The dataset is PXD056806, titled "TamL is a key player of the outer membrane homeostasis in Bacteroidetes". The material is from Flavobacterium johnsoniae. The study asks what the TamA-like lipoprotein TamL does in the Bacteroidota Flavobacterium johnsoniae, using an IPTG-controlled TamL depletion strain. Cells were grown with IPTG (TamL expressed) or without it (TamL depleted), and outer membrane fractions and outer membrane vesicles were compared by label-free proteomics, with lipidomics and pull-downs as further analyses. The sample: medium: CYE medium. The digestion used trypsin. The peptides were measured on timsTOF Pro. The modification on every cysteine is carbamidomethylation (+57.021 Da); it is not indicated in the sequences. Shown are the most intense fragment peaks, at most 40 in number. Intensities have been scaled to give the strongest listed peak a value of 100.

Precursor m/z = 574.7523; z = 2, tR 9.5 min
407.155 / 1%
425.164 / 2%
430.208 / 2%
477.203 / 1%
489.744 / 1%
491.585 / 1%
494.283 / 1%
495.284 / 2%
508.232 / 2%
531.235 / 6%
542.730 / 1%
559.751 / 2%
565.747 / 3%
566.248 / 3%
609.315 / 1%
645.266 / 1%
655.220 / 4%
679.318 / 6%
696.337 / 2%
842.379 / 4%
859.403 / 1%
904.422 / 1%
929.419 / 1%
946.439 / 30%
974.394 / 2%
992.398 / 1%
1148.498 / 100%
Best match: SN(+0.98)SYSDYRR, 0.99
PTMs: deamidation on N2
Error: +0.5 ppm
Explained intensity: 91%
Backbone bonds with an ion: 7 of 8
Neutral mass: 1147.490 Da
Stretches of unproven order: Y7-R8
Fragment matches:
407.155 / 1% (n/a)
425.164 / 2% (n/a)
430.208 / 2% (y6^2)
477.203 / 1% (n/a)
489.744 / 1% (n/a)
491.585 / 1% (n/a)
494.283 / 1% (y3)
495.284 / 2% (n/a)
508.232 / 2% (n/a)
531.235 / 6% (y8^2)
542.730 / 1% (n/a)
559.751 / 2% (n/a)
565.747 / 3% (precursor-H2O^2)
566.248 / 3% (precursor-NH3^2)
609.315 / 1% (y4)
645.266 / 1% (n/a)
655.220 / 4% (b6)
679.318 / 6% (y5-NH3)
696.337 / 2% (y5)
842.379 / 4% (y6-NH3)
859.403 / 1% (y6)
904.422 / 1% (n/a)
929.419 / 1% (y7-NH3)
946.439 / 30% (y7)
974.394 / 2% (b8)
992.398 / 1% (n/a)
1148.498 / 100% (precursor)